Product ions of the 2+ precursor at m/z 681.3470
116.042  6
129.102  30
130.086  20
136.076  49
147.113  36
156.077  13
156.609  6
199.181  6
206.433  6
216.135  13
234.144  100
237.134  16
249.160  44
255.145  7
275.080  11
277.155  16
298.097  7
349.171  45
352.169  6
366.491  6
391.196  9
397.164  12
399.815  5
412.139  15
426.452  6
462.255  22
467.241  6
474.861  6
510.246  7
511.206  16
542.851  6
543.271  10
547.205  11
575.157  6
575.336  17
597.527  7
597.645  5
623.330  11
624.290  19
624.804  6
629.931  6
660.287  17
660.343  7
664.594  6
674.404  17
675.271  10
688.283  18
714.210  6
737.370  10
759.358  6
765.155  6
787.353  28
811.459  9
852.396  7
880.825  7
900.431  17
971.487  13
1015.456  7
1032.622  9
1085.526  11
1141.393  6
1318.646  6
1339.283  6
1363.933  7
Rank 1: IYNC(cam)HVLLN(deam)SK, probability 99%
Mods: carbamidomethylation on C4 and deamidation on N9
Theoretical neutral mass: 1360.6809 Da
Intensity explained: 72%
From protein: Deaminated glutathione amidase (NIT1, Q86X76)
Location: 142-152
Organism: Homo sapiens
Neutral mass: 1360.679 Da
Assigned peaks: y1-H2O+ (129.102); y1-NH3+ (130.086); imm(Y) (136.076); y1+ (147.113); y2-H2O+ (216.135); y2+ (234.144); internal-HV (237.134); a2+ (249.160); internal-NC(cam) (275.080); b2+ (277.155); internal-C(cam)H (298.097); y3+ (349.171); b3+ (391.196); internal-C(cam)HV (397.164); internal-NC(cam)H (412.139); y4+ (462.255); internal-C(cam)HVL (510.246); internal-NC(cam)HV (511.206); y9++ (543.271); y5+ (575.336); y10++ (624.804); a5+ (660.287); y6+ (674.404); b5+ (688.283); a6+ (759.358); b6+ (787.353); y7+ (811.459); b7+ (900.431); y8+ (971.487); y9+ (1085.526)

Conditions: organism=Homo sapiens. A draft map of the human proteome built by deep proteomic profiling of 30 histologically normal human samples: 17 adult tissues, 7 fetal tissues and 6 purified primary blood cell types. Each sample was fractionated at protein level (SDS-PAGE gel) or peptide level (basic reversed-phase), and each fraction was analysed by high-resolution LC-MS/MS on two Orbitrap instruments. The sample: clinical group: histologically normal; time: adult; material: retina; extract: basic reversed-phase peptide fractionation; method: basic reversed-phase fractionation, LTQ Orbitrap Elite; fraction: 14. The protease used was trypsin. MS2 fragmentation method: HCD.